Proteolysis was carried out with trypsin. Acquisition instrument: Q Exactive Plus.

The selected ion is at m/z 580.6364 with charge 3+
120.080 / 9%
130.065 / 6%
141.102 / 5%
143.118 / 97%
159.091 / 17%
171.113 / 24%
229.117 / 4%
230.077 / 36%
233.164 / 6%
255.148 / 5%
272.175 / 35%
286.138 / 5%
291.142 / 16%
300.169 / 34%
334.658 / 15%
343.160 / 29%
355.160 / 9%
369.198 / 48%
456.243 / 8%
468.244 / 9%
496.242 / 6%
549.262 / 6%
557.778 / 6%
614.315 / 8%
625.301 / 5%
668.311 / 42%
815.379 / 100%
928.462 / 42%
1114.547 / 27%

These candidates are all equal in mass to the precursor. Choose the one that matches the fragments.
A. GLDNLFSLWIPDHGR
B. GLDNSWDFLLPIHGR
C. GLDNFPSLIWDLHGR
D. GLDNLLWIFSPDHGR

D = GLDNLLWIFSPDHGR. Match counts for b and y ions: 5 for A, 3 for B, 3 for C and 11 for D.

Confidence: confident, 99%
Labelled peaks:
mz,ion
815.379,y7
143.118,a2
369.198,y3
928.462,y8
668.311,y6
230.077,internal-DN
272.175,internal-LW-CO
300.169,internal-LW
343.160,internal-LDN
1114.547,y9
171.113,b2
159.091,imm W
291.142,y5(2+)
334.658,y6(2+)
120.080,imm F
614.315,y10(2+)
456.243,internal-LDNL
549.262,y9-NH3(2+)
557.778,y9(2+)
496.242,b5-NH3
286.138,b3
229.117,internal-LD